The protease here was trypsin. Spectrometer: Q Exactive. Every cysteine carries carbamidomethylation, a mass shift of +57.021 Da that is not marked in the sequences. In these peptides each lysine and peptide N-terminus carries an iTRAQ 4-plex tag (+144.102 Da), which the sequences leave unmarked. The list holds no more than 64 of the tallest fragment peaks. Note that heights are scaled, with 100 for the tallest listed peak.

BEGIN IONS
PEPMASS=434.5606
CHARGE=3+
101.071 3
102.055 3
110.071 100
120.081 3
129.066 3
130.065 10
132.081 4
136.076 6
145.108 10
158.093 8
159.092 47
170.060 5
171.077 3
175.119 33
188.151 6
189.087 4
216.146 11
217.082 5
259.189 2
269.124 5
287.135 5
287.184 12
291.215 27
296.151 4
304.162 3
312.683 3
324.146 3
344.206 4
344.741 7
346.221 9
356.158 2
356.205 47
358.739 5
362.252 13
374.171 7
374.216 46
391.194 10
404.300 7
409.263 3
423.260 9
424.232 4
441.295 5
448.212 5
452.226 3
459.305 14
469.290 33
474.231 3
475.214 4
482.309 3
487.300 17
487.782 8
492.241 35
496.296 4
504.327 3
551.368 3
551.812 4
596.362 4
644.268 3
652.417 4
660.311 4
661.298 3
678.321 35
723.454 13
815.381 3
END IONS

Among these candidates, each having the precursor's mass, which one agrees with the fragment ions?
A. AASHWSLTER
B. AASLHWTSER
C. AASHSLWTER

AASLHWTSER (B).

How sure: 99%
Ions assigned:
ion	m/z
y1	175.119
y2	304.162
y3	391.194
y4	492.241
y5	678.321
y6	815.381
b1	216.146
b2	287.184
b3	374.216
b4	487.300
b5++	312.683
y1-NH3	158.093
y2-NH3	287.135
y3-NH3	374.171
y4-H2O	474.231
y4-NH3	475.214
y5-H2O	660.311
y5-NH3	661.298
b3-H2O	356.205
b4-H2O	469.290
a1	188.151
a2	259.189
a3	346.221
a4	459.305
internal TS-H2O	171.077
internal TS	189.087
internal SE	217.082
internal HW-CO	296.151
internal HW	324.146
E immonium	102.055
H immonium	110.071
W immonium	159.092
cleaved tag	145.108